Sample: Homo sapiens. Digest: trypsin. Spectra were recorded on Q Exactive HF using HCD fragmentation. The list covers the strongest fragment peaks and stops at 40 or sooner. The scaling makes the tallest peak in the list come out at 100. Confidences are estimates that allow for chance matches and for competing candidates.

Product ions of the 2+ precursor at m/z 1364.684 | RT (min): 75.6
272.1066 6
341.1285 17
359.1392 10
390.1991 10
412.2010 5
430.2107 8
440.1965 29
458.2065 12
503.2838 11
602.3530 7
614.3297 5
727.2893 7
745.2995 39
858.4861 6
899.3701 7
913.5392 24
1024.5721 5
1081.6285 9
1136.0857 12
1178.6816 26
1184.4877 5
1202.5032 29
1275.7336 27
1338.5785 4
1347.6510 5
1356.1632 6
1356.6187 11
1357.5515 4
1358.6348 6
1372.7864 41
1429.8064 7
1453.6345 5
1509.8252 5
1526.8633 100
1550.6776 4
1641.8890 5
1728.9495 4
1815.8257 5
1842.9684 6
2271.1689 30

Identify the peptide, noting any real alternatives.
C[Propionamide]PSVPTTENSDPGPPPPAPTLVINEK
ID confidence: 0.99
Could also be: n/a

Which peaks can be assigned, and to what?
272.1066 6 b2
341.1285 17 b3-H2O
359.1392 10 b3
390.1991 10 y3
412.2010 5 ?
430.2107 8 a4
440.1965 29 b4-H2O
458.2065 12 b4
503.2838 11 y4
602.3530 7 y5
614.3297 5 ?
727.2893 7 ?
745.2995 39 ?
858.4861 6 ?
899.3701 7 ?
913.5392 24 y8
1024.5721 5 ?
1081.6285 9 y10
1136.0857 12 y22^2+
1178.6816 26 y11
1184.4877 5 b11-H2O
1202.5032 29 b11
1275.7336 27 y12
1338.5785 4 b13-H2O
1347.6510 5 ?
1356.1632 6 prec-NH3^2+
1356.6187 11 ?
1357.5515 4 ?
1358.6348 6 ?
1372.7864 41 y13
1429.8064 7 y14
1453.6345 5 b14
1509.8252 5 y15-NH3
1526.8633 100 y15
1550.6776 4 b15
1641.8890 5 y16
1728.9495 4 ?
1815.8257 5 b18
1842.9684 6 y18
2271.1689 30 y22